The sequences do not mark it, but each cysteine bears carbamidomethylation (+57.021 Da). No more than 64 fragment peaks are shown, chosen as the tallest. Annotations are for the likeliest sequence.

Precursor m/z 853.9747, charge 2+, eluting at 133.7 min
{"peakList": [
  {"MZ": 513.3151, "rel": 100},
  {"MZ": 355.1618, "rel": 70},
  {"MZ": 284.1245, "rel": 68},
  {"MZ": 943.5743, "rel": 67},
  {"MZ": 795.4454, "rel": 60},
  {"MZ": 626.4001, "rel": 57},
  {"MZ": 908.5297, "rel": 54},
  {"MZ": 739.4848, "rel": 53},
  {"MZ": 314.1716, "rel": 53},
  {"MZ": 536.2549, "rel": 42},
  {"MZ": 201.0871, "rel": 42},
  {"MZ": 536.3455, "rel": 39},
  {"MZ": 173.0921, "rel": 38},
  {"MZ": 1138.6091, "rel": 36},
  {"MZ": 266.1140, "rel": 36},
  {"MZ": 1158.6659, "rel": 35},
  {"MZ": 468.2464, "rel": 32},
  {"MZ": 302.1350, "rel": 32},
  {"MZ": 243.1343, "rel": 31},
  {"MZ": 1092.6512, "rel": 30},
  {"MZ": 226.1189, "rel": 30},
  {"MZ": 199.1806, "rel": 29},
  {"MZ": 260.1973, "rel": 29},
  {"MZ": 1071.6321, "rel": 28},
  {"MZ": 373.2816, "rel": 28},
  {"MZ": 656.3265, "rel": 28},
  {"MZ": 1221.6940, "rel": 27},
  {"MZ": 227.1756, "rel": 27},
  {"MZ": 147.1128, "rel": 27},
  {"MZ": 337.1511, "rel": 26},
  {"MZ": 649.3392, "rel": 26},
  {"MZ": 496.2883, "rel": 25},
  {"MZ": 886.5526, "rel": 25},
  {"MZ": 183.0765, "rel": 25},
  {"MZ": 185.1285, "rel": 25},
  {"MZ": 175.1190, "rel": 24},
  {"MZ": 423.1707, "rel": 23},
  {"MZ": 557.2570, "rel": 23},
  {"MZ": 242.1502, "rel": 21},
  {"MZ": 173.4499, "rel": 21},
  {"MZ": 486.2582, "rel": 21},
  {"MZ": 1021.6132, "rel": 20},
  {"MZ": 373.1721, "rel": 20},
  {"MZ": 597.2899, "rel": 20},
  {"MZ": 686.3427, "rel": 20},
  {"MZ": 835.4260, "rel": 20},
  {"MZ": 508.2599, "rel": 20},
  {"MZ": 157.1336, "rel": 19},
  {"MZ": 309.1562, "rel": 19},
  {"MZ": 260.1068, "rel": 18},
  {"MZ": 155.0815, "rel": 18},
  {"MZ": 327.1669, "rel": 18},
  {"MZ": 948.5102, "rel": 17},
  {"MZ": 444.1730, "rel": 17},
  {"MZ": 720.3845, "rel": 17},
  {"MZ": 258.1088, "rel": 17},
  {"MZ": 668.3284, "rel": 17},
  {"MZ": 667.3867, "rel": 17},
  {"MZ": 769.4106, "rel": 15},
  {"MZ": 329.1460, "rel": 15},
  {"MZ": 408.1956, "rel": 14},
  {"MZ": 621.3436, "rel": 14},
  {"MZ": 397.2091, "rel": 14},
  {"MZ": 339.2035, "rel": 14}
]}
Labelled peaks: 147.1128: y1, 260.1973: y2, 373.2816: y3, 536.3455: y4, 667.3867: y5, 795.4454: y7, 908.5297: y8, 1021.6132: y9, 1092.6512: y10, 1221.6940: y11, 201.0871: b2, 302.1350: b3, 373.1721: b4, 486.2582: b5, 686.3427: b7, 183.0765: b2-H2O, 284.1245: b3-H2O, 355.1618: b4-H2O, 468.2464: b5-H2O, 597.2899: b6-H2O, 668.3284: b7-H2O, 173.0921: a2, 242.1502: internal IGA, 260.1068: internal GAM, 314.1716: internal ALE, 408.1956: internal MYL, 423.1707: internal GAMY
Top candidate: EATALEAIIGAMYLLK - firm, 99%
Theoretical neutral mass: 1705.9324 Da | Precursor mass error: +1.4 ppm | Intensity explained: 45% | Taxon: Fusobacterium nucleatum | Order taken from the database: E1-A2, G10-A11
Looks chimeric with: AGEADLVIAGGTESMSGAGFILPGAIR/3 at m/z 854.11, with 175.1190: y1, 258.1088: b3, 329.1460: b4, 444.1730: b5, 513.3151: y5, 557.2570: b6, 626.4001: y6, 656.3265: b7, 739.4848: y7, 769.4106: b8, 886.5526: y8, 943.5743: y9, 1071.6321: y11, 1158.6659: y12

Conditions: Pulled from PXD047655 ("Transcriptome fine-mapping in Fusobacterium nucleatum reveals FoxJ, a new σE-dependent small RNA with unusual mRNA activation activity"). Sampled organism(s): Fusobacterium nucleatum subsp. nucleatum ATCC 23726. Conditions of this sample: strain: ATCC 23726; material: cells; genome: NZ_CP028109.1. Protein cleavage by trypsin. Data were collected with HCD fragmentation on Orbitrap Fusion.